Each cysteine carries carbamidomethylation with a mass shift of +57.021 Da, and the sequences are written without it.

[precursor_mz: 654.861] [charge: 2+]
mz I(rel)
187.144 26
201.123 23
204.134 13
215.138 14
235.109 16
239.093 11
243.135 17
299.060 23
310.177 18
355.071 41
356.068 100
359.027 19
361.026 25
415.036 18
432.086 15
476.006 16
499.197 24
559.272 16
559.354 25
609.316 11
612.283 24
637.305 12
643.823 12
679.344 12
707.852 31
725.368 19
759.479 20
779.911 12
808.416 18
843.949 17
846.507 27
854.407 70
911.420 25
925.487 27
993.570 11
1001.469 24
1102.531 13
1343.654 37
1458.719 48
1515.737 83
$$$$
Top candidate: LDSFSTVITGIR
ID confidence: 0.90
Modifications: none
Chemical formula: C58H97N15O19
Share of listed intensity explained: 10%
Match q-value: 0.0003
What each peak is:
y5+: 559.354
y7+: 759.479
y8+: 846.507
y9+: 993.570
a2+: 201.123

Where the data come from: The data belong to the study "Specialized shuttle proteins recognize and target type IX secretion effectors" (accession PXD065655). The sample material stems from Flavobacterium johnsoniae. The sample: strain: CJ1827 (streptomycin-resistant derivative of ATCC 17061); material: cell lysate; medium: Casitone Yeast Extract (CYE); extract: anti-GFP co-immunoprecipitation after DSSO cross-linking. enzyme=trypsin. Source instrument: Q Exactive Plus. Fragments with a clear isotope pattern were recalculated as singly charged ions.